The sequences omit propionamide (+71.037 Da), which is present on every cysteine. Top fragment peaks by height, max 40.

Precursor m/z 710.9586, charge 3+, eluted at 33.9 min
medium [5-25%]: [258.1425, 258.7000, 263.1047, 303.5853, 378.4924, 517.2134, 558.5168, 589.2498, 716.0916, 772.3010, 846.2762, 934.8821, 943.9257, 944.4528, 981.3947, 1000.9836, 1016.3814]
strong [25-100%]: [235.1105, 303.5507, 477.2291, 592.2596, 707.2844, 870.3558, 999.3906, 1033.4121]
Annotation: a2 = 235.1105 | b2 = 263.1047 | y4 = 477.2291 | b9 2+ = 517.2134 | y5 = 592.2596 | y6 = 707.2844 | b7 = 772.3010 | y7 = 870.3558 | y16 2+ = 934.8821 | y8-H2O = 981.3947 | y8 = 999.3906 | b9-NH3 = 1016.3814 | b9 = 1033.4121
ID: M[Dioxidation]VNNGHSFNVEYDDSQDK (0.40)

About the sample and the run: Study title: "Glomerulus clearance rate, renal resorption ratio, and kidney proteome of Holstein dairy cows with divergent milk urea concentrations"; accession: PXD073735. The biological source of the sample is Bos taurus. The sample: strain: German Holstein; material: kidney cortex and medulla; medium: total mixed ration, 15% crude protein. Digestion enzyme: trypsin. The data come from Q Exactive HF.